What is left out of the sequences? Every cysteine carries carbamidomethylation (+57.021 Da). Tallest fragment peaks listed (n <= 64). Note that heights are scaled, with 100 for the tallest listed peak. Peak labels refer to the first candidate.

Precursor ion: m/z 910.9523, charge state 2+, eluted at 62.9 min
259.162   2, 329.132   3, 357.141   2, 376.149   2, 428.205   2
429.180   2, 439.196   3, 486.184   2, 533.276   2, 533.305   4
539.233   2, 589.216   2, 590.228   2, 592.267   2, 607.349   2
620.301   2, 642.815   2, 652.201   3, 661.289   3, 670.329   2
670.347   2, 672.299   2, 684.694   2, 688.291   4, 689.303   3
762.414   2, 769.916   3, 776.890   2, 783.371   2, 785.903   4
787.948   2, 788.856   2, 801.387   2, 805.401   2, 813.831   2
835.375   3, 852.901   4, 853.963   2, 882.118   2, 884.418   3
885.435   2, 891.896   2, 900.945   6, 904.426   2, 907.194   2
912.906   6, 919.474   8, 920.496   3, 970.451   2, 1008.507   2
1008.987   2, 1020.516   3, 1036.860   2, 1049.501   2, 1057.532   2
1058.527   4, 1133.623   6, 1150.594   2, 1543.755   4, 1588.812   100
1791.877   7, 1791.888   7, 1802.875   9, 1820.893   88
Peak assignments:
  1588.81 y16
  1820.89 precursor
  919.47 y9
  1133.62 y11
  785.90 y16-H2O^2
  688.29 b7
  533.31 y5
  1020.52 y10
  884.42 b9-H2O
  801.39 b8
  783.37 b8-H2O
  357.14 int PDGS
Interpretation: TMPDGSVLTGTVESTLGR [strong, 90%]
Modified residues: none; Formula: C75H129N21O29S; Order not fixed by the main ion series: T1-M2, P3-V7, G10-E13, S14-R18

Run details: Protein digestion was performed with trypsin.